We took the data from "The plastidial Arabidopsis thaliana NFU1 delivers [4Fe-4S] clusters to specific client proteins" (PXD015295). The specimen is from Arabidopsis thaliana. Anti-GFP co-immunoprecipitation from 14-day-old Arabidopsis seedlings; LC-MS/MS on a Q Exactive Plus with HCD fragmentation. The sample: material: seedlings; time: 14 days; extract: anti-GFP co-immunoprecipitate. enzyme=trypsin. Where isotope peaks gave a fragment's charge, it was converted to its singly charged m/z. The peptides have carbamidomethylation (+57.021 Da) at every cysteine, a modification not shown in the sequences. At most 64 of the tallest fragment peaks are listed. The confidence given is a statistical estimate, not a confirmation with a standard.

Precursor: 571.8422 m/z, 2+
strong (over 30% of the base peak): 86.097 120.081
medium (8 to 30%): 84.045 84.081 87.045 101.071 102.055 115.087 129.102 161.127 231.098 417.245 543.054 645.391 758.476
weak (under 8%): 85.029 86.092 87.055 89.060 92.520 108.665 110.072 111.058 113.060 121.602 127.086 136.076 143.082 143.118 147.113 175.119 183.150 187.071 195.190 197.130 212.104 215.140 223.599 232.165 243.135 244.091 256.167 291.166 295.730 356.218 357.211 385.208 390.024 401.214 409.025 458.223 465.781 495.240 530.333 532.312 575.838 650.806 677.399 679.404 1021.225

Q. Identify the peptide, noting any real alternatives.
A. AALELLLQSGK 99%

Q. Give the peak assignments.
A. 84.05 [imm(E-H2O)] | 84.08 [imm(K-NH3)] | 86.10 [imm(L/I)] | 101.07 [imm(Q)] | 102.06 [imm(E)] | 115.09 [a(2)] | 129.10 [y(1)-H2O] | 143.08 [b(2)] | 147.11 [y(1)] | 256.17 [b(3)] | 291.17 [y(3)] | 356.22 [internal LEL] | 357.21 [a(4)] | 385.21 [b(4)] | 401.21 [y(4)-H2O] | 532.31 [y(5)] | 645.39 [y(6)] | 758.48 [y(7)]

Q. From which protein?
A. Probable starch synthase 4, chloroplastic/amyloplastic (SS4, Q0WVX5), residues 659 to 669 (other genes whose proteins hold it: 2).